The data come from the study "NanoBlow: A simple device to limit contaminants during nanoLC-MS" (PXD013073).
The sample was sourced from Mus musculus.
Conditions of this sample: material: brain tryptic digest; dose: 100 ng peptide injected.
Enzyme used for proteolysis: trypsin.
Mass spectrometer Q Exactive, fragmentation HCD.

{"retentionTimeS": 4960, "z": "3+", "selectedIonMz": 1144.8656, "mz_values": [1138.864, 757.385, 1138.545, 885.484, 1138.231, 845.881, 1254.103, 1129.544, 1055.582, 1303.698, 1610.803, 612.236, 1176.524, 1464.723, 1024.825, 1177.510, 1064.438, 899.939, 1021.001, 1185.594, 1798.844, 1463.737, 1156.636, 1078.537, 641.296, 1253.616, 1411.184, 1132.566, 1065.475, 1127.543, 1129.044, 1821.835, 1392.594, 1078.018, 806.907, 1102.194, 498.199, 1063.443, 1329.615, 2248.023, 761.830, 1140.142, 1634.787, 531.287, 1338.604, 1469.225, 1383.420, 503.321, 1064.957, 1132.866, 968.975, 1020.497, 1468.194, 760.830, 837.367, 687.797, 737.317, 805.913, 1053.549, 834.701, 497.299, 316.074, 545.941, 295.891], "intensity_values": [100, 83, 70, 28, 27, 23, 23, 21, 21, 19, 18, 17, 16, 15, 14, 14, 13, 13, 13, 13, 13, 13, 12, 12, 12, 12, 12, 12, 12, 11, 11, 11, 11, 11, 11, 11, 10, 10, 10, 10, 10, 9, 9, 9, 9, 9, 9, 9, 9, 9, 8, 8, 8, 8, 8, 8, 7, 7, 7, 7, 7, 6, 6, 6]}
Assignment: EGSSHNWQHITDQIGMFC[Carbamidomethyl]FTGLKPEQVER selected as M+1
ID confidence: toss-up, 40%
Also possible: EGSSHNWQHITDQ[Deamidated]IGMFC[Carbamidomethyl]FTGLKPEQVER, toss-up, 40%
Deamidation and a 13C precursor both add about 1 Da.
Observed mass: 3431.575 Da (M+1 peak)
Fragment ions under the best match: b5 at 498.199, y4 at 531.287, b6 at 612.236, b12-H2O^2+ at 687.797, y6 at 757.385, b13^2+ at 760.830, y13^2+ at 805.913, b15-NH3^2+ at 837.367, b15^2+ at 845.881, y7 at 885.484, y15^2+ at 899.939, y17^2+ at 1020.497, y17^2+ isotope at 1021.001, y9 at 1055.582, b9 at 1063.443, b9 isotope at 1064.438, b18^2+ at 1064.957, y18^2+ at 1078.018, precursor-H2O^3+ at 1138.545, precursor-NH3^3+ at 1138.864, y10 at 1156.636, b10 at 1176.524, y21^2+ at 1253.616, y11 at 1303.698, b23-NH3^2+ at 1329.615, b12 at 1392.594, y12 at 1463.737, y13 at 1610.803, y15 at 1798.844